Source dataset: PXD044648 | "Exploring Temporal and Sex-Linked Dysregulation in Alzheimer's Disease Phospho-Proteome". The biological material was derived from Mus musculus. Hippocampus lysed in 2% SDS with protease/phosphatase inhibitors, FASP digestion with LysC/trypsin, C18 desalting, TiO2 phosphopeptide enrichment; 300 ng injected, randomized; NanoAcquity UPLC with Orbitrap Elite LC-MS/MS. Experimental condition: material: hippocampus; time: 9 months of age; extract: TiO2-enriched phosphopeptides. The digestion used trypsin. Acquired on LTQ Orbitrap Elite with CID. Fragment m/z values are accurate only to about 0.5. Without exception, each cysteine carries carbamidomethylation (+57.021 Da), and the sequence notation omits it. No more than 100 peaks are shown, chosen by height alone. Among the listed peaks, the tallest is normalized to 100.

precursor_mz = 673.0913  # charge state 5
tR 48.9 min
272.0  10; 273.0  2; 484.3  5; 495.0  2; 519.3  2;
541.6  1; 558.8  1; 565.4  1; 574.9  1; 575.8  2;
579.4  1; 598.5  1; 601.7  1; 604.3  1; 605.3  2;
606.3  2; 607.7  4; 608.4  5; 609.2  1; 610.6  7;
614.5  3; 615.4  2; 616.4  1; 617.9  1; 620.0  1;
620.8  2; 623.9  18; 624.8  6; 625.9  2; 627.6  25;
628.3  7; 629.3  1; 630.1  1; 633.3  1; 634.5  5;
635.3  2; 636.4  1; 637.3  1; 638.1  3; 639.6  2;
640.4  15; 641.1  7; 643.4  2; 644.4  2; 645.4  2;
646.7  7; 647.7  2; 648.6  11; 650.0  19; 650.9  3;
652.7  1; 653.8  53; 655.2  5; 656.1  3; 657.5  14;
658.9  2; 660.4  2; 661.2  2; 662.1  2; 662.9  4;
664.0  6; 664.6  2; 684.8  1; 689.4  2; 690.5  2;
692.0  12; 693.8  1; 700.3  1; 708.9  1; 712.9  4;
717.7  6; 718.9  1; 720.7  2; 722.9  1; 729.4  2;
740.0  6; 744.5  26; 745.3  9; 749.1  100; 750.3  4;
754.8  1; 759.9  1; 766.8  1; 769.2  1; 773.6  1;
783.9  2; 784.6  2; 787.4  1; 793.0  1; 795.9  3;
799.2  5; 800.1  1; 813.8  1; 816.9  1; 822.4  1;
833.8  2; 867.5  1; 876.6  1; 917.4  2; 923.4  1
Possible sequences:
1. LDHELSLDRESEAGTGSSEHEDGEREGS[+79.9663]PR 0.85
Modified residues: phosphorylation on S28
Molecular formula: C130H206N43O60P
Theoretical neutral mass: 3360.4128 Da
Precursor error: +2.2 ppm
Matched intensity: 14%
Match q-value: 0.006
Interpreted peaks: y2 +PR at 272.0, b11 2+ at 648.6, precursor-H3PO4 5+ at 653.8